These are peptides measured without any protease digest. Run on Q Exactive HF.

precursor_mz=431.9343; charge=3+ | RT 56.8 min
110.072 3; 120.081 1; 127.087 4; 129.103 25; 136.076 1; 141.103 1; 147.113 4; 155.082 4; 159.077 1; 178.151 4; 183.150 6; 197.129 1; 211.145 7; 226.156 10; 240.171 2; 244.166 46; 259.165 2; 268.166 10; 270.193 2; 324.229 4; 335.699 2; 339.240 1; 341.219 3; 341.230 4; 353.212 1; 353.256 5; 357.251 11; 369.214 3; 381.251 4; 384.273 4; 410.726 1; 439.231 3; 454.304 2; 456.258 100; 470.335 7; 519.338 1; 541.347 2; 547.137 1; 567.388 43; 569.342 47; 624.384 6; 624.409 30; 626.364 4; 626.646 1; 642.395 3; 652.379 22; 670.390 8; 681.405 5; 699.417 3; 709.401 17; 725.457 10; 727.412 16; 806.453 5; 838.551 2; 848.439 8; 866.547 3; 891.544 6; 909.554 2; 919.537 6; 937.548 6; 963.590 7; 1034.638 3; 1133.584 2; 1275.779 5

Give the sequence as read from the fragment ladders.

For the precursor at m/z 431.9343 in charge state 3+, the neutral mass is 1292.781 Da.

y series, C-terminal end first, starting from the mass of water plus a proton (19.018):
y1 147.113: +128.095 = K
y2 244.166: +97.053 = P
y3 357.251: +113.085 = L/I
y4 470.335: +113.084 = L/I
y5 567.388: +97.053 = P
y6 624.409: +57.021 = G
y7 725.457: +101.048 = T
From the final y ion to the full peptide (MH+): 568.33 = a stretch of undetermined residues

b series from the N-terminal end, starting value H+ (1.007):
b2 270.193: +269.186 = a mass that would fit L/I + R
b3 341.230: +71.037 = A
b4 456.258: +115.028 = D
b5 569.342: +113.084 = L/I
b6 670.390: +101.048 = T
b7 727.412: +57.022 = G
b9 937.548: +210.136 = a mass that would fit L/I + P
MH+ less water exceeds the last b ion by 338.23, corresponding to a stretch of undetermined residues

These steps get as far as <gap 269.186>ADLTGPLLPK, leaving the gaps open. Any L could be I.

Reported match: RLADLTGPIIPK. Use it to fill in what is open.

RL accounts for the 269.186 gap (calc. 269.185).
Total: 1292.782 Da calculated, 1292.781 Da from the precursor.

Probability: 0.99
Fragment matches:
b2-NH3²⁺: 127.087
y1-H2O: 129.103
y1: 147.113
GP internal: 155.082
TG internal: 159.077
PI-CO internal: 183.150
PI internal: 211.145
y2-H2O: 226.156
y2: 244.166
GPI internal: 268.166
b2: 270.193
PII internal: 324.229
b6²⁺: 335.699
y3-H2O: 339.240
b3: 341.230
y3: 357.251
LTGP internal: 369.214
GPII internal: 381.251
b4-NH3: 439.231
b4: 456.258
y4: 470.335
a5: 541.347
y5: 567.388
b5: 569.342
y6: 624.409
a6: 642.395
b6-H2O: 652.379
b6: 670.390
a7: 699.417
b7-H2O: 709.401
y7: 725.457
b7: 727.412
b8-H2O: 806.453
a9: 909.554
b9-H2O: 919.537
b9: 937.548